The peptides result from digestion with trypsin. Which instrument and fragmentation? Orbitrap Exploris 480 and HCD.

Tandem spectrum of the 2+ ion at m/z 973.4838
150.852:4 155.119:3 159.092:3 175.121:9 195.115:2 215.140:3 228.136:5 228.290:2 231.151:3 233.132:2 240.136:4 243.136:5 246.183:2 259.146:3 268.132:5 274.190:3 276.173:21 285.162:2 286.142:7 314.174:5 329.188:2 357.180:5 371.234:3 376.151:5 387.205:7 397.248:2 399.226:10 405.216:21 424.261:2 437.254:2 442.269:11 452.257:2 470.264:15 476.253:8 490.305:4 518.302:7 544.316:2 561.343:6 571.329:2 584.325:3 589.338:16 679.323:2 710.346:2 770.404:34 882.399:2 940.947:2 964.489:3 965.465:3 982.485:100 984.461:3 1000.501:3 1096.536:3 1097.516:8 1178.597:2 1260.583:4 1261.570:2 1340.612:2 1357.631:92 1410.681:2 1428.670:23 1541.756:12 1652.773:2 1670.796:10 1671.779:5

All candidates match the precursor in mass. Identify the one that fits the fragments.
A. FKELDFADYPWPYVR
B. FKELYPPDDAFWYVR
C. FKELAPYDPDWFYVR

Best fit: C

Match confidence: 0.99
What each peak is: W immonium = 159.092, y1 = 175.121, internal-EL-CO = 215.140, internal-EL = 243.136, b2-NH3 = 259.146, y2 = 274.190, b2 = 276.173, internal-ELA = 314.174, internal-KEL = 371.234, internal-PYD = 376.151, b3-H2O = 387.205, b3 = 405.216, y3 = 437.254, internal-KELA = 442.269, a4 = 490.305, b4 = 518.302, a5 = 561.343, b5-H2O = 571.329, y4 = 584.325, b5 = 589.338, y10 2+ = 679.323, y5 = 770.404, b8 = 964.489, y7-NH3 = 965.465, y7 = 982.485, y8 = 1097.516, y9 = 1260.583, y10-NH3 = 1340.612, y10 = 1357.631, y11 = 1428.670, y12 = 1541.756, y13 = 1670.796